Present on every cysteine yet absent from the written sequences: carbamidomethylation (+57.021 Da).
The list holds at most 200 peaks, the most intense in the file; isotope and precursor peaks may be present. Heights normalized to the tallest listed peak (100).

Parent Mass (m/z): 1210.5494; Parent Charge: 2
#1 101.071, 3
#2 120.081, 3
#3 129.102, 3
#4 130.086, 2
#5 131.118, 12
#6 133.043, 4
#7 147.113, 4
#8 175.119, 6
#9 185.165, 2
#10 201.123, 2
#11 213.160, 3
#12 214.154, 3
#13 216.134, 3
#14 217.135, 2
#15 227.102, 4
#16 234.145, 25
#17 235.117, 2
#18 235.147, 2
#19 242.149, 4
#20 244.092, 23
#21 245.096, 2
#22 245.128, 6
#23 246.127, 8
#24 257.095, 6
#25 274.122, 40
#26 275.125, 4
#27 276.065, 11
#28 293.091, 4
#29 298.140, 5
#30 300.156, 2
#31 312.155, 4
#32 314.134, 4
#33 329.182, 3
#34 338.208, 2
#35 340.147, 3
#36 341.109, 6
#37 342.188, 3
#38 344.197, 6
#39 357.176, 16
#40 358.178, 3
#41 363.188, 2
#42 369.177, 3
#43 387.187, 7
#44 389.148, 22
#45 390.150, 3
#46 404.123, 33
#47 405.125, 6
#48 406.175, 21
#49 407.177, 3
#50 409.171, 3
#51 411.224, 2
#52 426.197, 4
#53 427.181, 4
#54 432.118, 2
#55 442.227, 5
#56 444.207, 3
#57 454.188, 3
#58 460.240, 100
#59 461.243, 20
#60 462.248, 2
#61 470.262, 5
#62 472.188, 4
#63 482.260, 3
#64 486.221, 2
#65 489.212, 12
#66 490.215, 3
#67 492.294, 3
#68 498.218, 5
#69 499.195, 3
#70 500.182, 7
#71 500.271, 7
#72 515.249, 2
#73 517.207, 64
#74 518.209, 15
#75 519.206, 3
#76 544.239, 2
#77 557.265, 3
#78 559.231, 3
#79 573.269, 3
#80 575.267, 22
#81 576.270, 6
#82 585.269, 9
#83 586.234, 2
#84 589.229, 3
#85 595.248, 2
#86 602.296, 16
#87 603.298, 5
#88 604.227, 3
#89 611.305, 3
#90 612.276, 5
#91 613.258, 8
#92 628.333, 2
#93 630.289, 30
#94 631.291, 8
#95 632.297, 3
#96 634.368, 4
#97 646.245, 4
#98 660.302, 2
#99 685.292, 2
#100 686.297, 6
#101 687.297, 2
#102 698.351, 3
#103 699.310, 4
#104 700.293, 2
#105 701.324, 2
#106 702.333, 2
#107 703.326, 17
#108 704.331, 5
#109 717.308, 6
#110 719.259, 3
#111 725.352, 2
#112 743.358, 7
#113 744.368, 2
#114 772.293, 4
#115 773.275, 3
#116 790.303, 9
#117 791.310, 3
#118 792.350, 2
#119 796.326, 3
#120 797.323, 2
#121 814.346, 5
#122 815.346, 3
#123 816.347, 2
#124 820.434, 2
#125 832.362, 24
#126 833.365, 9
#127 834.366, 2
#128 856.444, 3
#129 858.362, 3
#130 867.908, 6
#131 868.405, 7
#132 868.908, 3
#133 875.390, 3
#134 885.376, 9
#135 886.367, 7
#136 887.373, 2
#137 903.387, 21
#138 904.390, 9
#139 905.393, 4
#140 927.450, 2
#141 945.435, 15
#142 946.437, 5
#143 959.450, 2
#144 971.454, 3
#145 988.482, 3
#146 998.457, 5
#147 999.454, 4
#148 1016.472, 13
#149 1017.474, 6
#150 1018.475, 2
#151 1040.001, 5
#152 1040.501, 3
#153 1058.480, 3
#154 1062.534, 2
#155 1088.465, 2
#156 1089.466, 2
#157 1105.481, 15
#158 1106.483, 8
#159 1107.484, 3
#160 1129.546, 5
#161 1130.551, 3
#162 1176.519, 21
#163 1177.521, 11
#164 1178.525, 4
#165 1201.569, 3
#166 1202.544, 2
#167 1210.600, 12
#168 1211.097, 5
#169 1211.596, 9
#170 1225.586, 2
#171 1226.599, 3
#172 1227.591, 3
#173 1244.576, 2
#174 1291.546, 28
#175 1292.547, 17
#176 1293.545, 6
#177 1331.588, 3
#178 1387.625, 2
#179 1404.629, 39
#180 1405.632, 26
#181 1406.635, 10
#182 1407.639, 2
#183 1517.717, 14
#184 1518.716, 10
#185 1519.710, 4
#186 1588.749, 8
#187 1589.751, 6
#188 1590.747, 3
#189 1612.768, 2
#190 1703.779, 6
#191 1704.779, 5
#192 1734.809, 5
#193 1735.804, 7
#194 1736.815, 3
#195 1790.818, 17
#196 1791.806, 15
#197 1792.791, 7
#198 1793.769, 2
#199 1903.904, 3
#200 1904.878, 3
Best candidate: LCDQISDAILDACLEQDPESK, 99%
Calculated monoisotopic mass: 2419.0883 Da
Precursor mass error: -1.7 ppm
Share of listed intensity explained: 68%
Cleavages seen: 16 of 20
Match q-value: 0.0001
Order not shown by the fragments: L1-C2, D7-A8, C13-E15
Matched peaks:
y1 147.113
y2 234.145
y3 363.188
y4 460.240
y5 575.267
y6 703.326
y9 1105.481
y10 1176.519
y11 1291.546
y12 1404.629
y13 1517.717
y15 1703.779
y16 1790.818
y17 1903.904
b2 274.122
b3 389.148
b4 517.207
b5 630.289
b8 903.387
b9 1016.472
b10 1129.546
b11 1244.576
y1-H2O 129.102
y1-NH3 130.086
y2-H2O 216.134
y4-H2O 442.227
y6-NH3 686.297
y9-NH3 1088.465
b4-H2O 499.195
b4-NH3 500.182
b5-H2O 612.276
b5-NH3 613.258
b6-H2O 699.310
b6-NH3 700.293
b7-H2O 814.346
b8-H2O 885.376
b8-NH3 886.367
b9-H2O 998.457
a2 246.127
a4 489.212
a5 602.296
a8 875.390
a9 988.482
internal IS 201.123
internal QI-CO 214.154
internal PE 227.102
internal QI 242.149
internal DQ 244.092
internal CD 276.065
internal DAI 300.156
internal PES 314.134
internal QIS 329.182
internal DQI 357.176
internal ISDA 387.187
internal CDQ 404.123
internal DQIS 444.207
internal LEQD 486.221
Imm-Q 101.071
Imm-C(cam) 133.043
y2 13C 235.147
internal DQ 13C 245.096
b2 13C 275.125
internal DQI 13C 358.178
b3 13C 390.150
internal CDQ 13C 405.125
y4 13C 461.243
y4 13C2 462.248
a4 13C 490.215
b4 13C 518.209
y5 13C 576.270
a5 13C 603.298
b5 13C 631.291
b5 13C2 632.297
y6-NH3 13C 687.297
y6 13C 704.331
b7-H2O 13C 815.346
b7-H2O 13C2 816.347
b8-NH3 13C 887.373
b8 13C 904.390
b8 13C2 905.393
b9-H2O 13C 999.454
b9 13C 1017.474
b9 13C2 1018.475
y9-NH3 13C 1089.466
y9 13C 1106.483
y9 13C2 1107.484
b10 13C 1130.551
y10 13C 1177.521
y10 13C2 1178.525
y11 13C 1292.547
y11 13C2 1293.545
y12 13C 1405.632
y12 13C2 1406.635
y12 13C3 1407.639
y13 13C 1518.716
y13 13C2 1519.710
y15 13C 1704.779

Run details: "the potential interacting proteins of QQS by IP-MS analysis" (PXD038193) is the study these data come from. The sample comes from Arabidopsis thaliana. Sample conditions: material: anthers; time: flower stage 12-15; genotype: wild type; extract: anti-FLAG immunoprecipitation. The protease here was trypsin. Instrument and fragmentation method: LTQ, HCD.